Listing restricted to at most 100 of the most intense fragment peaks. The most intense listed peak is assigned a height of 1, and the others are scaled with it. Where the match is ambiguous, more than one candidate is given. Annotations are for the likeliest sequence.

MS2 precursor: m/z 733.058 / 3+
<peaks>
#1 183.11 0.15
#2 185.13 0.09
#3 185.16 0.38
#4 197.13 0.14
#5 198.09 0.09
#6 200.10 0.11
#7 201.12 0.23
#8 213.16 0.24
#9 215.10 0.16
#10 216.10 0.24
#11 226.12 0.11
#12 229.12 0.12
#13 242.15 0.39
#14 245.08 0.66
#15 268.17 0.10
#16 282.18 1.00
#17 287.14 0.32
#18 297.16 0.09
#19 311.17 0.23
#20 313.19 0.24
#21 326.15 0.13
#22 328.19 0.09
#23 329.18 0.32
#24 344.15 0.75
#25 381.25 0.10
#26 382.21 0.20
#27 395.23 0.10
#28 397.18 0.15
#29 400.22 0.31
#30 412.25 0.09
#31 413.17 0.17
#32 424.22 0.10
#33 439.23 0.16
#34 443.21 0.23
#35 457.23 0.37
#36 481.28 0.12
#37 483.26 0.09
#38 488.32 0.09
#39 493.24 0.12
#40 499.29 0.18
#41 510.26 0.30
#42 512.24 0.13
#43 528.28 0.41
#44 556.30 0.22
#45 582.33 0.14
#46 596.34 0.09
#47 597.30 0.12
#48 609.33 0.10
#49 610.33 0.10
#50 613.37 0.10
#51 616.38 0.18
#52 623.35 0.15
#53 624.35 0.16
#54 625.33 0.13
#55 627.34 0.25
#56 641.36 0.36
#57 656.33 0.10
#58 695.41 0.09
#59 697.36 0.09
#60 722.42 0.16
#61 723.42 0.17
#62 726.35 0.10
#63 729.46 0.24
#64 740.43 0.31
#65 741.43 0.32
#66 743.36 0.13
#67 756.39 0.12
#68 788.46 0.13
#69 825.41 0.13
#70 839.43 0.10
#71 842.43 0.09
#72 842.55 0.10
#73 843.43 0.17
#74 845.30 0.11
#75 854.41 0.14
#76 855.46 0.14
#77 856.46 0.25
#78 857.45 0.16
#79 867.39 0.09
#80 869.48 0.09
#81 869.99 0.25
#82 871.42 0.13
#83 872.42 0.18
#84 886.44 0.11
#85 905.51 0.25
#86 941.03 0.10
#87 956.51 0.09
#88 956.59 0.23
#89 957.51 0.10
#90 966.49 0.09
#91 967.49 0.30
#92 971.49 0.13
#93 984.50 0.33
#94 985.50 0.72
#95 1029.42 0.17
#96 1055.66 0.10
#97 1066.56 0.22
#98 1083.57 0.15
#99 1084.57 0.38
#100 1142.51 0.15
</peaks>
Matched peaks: no assignments
Rank 1: none found
Observed mass: 2196.152 Da

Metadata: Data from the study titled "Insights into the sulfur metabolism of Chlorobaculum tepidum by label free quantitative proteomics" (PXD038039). Sample species: Chlorobaculum tepidum TLS. Sample conditions: material: whole cell lysate; time: 20 hours post incubation. Protease: trypsin. Note that fragmentation was by HCD.